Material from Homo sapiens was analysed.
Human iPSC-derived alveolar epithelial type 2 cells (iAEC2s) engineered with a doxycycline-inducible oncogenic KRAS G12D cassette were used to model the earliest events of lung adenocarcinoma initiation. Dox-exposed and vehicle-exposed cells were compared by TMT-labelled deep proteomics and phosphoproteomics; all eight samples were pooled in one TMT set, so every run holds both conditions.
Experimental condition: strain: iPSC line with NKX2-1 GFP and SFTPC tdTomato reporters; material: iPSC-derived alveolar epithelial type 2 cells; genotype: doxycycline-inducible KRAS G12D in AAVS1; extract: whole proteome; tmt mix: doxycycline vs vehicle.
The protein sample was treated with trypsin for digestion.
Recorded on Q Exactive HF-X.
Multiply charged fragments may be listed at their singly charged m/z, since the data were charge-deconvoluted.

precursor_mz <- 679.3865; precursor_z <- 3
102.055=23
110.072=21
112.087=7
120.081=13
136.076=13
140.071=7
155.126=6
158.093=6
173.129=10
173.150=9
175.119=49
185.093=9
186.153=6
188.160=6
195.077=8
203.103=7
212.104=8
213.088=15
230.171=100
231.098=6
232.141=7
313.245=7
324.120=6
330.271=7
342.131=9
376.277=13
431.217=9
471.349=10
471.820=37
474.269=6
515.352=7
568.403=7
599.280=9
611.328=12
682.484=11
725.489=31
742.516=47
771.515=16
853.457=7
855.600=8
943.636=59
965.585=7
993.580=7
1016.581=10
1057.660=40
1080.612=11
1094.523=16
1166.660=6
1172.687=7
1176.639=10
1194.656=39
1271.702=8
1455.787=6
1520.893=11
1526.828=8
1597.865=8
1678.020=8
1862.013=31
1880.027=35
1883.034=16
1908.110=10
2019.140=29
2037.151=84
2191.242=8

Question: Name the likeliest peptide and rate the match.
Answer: ETEFK(tmt)DDSLPIK(tmt)R
How sure: almost certain

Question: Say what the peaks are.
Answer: {"175.119": "y(1)", "742.516": "y(4)", "855.600": "y(5)", "471.820": "y(6)++", "1057.660": "y(7)", "1172.687": "y(8)", "231.098": "b(2)", "1094.523": "b(7)", "158.093": "y(1)-NH3", "515.352": "y(2)-NH3", "725.489": "y(4)-NH3", "213.088": "b(2)-H2O", "342.131": "b(3)-H2O", "102.055": "a(1)", "203.103": "a(2)", "568.403": "internal PIK(tmt)", "112.087": "immonium R-NH3", "120.081": "immonium F", "230.171": "cleaved tag"}

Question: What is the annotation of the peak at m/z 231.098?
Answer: The ion b(2) accounts for m/z 231.098: the first 2 residues (ET), charge 1+.

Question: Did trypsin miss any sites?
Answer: Total missed: 2 (after K5 and K12).

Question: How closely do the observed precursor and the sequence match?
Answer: The mass error is +1.0 ppm, as the calculated m/z is 679.3858.

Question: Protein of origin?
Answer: CD2-associated protein (CD2AP, Q9Y5K6), residues 60 to 72.